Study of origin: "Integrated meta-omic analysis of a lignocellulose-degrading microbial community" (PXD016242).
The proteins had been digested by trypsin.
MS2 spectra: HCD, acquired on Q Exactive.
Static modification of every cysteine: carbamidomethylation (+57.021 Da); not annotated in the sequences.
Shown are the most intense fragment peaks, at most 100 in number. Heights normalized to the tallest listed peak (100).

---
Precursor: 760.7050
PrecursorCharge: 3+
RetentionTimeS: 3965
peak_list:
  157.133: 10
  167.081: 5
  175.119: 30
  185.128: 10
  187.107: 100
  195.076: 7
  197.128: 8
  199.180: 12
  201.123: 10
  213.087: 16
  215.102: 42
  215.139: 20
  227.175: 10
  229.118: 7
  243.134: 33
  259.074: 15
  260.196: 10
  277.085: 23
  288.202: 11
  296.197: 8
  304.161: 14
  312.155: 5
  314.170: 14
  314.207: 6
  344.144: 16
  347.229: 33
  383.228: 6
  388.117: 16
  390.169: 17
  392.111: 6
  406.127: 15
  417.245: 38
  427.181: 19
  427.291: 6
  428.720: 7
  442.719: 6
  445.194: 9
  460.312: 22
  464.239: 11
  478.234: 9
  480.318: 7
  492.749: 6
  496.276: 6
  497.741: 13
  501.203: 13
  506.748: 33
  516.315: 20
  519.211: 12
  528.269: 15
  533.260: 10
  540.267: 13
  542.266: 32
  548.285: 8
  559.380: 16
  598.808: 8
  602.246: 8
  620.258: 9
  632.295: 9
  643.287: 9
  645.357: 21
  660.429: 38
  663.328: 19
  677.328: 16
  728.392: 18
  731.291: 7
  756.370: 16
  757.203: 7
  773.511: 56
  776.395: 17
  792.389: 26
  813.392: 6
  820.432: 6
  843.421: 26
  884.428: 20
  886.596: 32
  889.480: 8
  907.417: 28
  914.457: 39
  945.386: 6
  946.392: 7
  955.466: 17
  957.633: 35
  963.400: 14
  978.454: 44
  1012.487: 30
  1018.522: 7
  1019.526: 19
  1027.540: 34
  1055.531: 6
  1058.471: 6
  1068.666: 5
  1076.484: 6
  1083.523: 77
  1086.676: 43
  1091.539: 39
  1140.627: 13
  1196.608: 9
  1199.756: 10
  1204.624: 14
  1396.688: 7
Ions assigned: 175.119 is y1, 304.161 is y2, 417.245 is y3, 516.315 is y4, 645.357 is y5, 792.389 is y6, 907.417 is y7, 978.454 is y8, 1091.539 is y9, 1204.624 is y10, 215.102 is b2, 344.144 is b3, 445.194 is b4, 963.400 is b8, 1076.484 is b9, 728.392 is y6-CH4SO, 843.421 is y7-CH4SO, 914.457 is y8-CH4SO, 1027.540 is y9-CH4SO, 1140.627 is y10-CH4SO, 427.181 is b4-H2O, 540.267 is b5-H2O, 945.386 is b8-H2O, 1058.471 is b9-H2O, 187.107 is a2, 388.117 is int. EM[Oxidation]E-H2O, 390.169 is int. IEM[Oxidation], 392.111 is int. DM[Oxidation]E, 406.127 is int. EM[Oxidation]E, 519.211 is int. IEM[Oxidation]E, 946.392 is b8-H2O iso1
Possible sequences:
  DVETIEM[Oxidation]ELILADM[Oxidation]EVLER	0.99
Molecular formula: C96H162N22O37S2 | Monoisotopic mass: 2279.0913 Da | Cleavages seen: 14 of 18 | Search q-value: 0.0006 | Protein match: Ribosome-binding ATPase YchF (ychF, A3DDT2) | Neutral mass: 2279.093 Da | Order taken from the database: D1-V2, I5-E8
Another precursor seems to contribute: SM[Oxidation]TGHLLGAAGAIEAIITVLSIK, 3+, precursor 761.43. Ions: 260.196 is y2, 347.229 is y3, 460.312 is y4, 559.380 is y5, 643.287 is b6, 660.429 is y6, 756.370 is b7, 773.511 is y7, 813.392 is b8, 884.428 is b9, 886.596 is y8, 955.466 is b10, 957.633 is y9, 1012.487 is b11, 1083.523 is b12, 1086.676 is y10, 1196.608 is b13, 1199.756 is y11, 1396.688 is b15